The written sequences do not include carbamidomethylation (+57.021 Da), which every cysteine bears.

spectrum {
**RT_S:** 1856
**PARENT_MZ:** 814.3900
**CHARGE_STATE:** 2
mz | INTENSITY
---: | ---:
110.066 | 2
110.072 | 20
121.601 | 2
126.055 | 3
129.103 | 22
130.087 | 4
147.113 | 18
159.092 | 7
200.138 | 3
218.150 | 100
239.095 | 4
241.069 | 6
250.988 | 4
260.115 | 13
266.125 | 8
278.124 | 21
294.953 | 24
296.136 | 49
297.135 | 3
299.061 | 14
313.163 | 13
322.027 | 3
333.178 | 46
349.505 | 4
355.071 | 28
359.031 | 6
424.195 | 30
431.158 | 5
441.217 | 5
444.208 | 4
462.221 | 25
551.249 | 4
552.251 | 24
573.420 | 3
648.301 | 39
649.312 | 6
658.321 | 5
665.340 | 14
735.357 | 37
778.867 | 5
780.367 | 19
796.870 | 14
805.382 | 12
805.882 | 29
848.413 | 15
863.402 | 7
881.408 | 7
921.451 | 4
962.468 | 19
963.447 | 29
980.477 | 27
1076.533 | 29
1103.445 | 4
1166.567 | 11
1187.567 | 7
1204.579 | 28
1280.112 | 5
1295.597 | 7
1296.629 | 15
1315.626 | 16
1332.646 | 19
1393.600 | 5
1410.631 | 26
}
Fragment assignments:
147.113  y1 +K
218.150  y2 +A
333.178  y3 +N(deam)
462.221  y4 +E
648.301  y5 +W
848.413  y7 +TV
963.447  y8 +D
1076.533  y9 +L
1204.579  y10 +Q
1332.646  y11 +Q
735.357  y12^2 +H
778.867  y13^2 +S
296.136  b3 +ASH
424.195  b4 +Q
552.251  b5 +Q
665.340  b6 +L
780.367  b7 +D
881.408  b8 +T
441.217  b8^2
980.477  b9 +V
1166.567  b10 +W
1295.597  b11 +E
1410.631  b12 +N(deam)
129.103  y1-18
130.087  y1-17
200.138  y2-18
444.208  y4-18
1187.567  y10-17
1315.626  y11-17
658.321  y11-17^2
278.124  b3-18
863.402  b8-18
962.468  b9-18
1393.600  b12-17
805.382  precursor-18^2
805.882  precursor-17^2
266.125  HQ internal
431.158  WEN(deam) internal
110.072  imm H
159.092  imm W
Peptide: ASHQQLDTVWEN(deam)AK
Chance of being right: 99%
Molecular formula: C70H106N20O25
Calculated mass: 1626.7638 Da
Error: +1.0 ppm
Explained intensity: 81%
Bond coverage: 13 of 13
Species: Homo sapiens
Precursor neutral mass: 1626.765 Da
Residues the ladder does not order: none

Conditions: Species: Homo sapiens. Digest: trypsin. Fragmentation was done with HCD.